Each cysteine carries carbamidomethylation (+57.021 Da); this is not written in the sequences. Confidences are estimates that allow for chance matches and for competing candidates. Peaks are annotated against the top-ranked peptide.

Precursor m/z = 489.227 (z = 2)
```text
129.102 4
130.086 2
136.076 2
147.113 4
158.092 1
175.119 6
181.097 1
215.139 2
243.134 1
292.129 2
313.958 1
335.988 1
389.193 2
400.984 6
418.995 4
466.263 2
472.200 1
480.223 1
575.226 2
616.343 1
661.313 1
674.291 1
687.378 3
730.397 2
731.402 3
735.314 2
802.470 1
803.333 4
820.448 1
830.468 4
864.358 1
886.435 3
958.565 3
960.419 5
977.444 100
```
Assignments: 175.119: y1 | 661.313: y5 | 575.226: b4 | 674.291: b5 | 803.333: b6 | 158.092: y1-NH3 | 480.223: precursor-H2O 2+ | 977.444: precursor
Possible identities:
1. CREEVER (confidence 0.90)
PTMs: only the fixed ones
Matched intensity: 64%
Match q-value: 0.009
Measured neutral mass: 976.439 Da

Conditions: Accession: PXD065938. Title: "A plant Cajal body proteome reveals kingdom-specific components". The specimen is from Nicotiana benthamiana. Experimental condition: material: leaf nuclear fractions and isolated Cajal bodies; extract: fluorescence-activated sorted nuclei and particles, crosslink reversed; method: label-free, Orbitrap Exploris 480, top20 HCD; pooled peak list. The proteins had been digested by trypsin. Fragment peaks have been charge-reduced to 1+ wherever their charge could be determined.